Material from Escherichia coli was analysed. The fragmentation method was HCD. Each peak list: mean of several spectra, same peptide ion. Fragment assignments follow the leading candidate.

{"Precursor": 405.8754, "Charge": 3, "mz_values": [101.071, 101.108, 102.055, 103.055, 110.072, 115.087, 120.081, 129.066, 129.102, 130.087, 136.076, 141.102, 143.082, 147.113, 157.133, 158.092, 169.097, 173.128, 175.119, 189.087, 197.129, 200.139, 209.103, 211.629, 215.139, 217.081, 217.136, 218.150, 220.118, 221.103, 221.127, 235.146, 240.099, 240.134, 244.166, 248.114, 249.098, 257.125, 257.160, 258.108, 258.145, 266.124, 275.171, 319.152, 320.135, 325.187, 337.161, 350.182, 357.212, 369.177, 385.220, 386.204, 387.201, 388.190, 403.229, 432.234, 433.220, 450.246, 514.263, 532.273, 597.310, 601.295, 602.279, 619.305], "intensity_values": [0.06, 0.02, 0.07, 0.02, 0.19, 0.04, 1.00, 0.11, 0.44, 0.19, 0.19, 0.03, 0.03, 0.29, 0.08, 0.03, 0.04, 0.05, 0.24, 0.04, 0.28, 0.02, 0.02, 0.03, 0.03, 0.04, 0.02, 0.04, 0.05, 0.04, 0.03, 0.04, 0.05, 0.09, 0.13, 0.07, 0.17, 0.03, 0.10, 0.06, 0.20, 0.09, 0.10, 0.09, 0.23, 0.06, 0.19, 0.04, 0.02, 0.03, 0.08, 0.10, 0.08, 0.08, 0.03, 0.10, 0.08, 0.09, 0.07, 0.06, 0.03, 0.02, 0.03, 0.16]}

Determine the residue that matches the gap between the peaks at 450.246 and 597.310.
gap=147.064; residue=phenylalanine (F); residue mass=147.068

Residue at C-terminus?
Lysine, i.e. K.

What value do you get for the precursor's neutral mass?
1214.604 Da, found by subtracting 1.00728 from the m/z and multiplying the difference by 3.

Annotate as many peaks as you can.
101.071  a1
101.108  immonium K
102.055  immonium E
110.072  immonium H
120.081  immonium F
129.102  y1-H2O
130.087  y1-NH3
147.113  y1
189.087  internal SE-CO
209.103  internal HA
217.081  internal SE
240.099  internal EQ-H2O
248.114  b2-H2O
249.098  b2-NH3
257.125  internal QQ
257.160  y2-H2O
258.108  internal EQ
258.145  y2-NH3
266.124  b2
275.171  y2
319.152  b3-H2O
320.135  b3-NH3
337.161  b3
385.220  y3-H2O
386.204  y3-NH3
403.229  y3
432.234  b4-H2O
433.220  b4-NH3
450.246  b4
514.263  y4-H2O
532.273  y4
597.310  b5
601.295  y5-H2O
602.279  y5-NH3
619.305  y5

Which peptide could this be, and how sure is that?
QHALFSEQQK
P(correct): 0.99
Other contenders: none found

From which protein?
Regulatory ATPase RavA (ravA, P31473), residues 460 to 469.

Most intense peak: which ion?
The m/z 120.081 peak is immonium F, meaning the immonium ion of phenylalanine.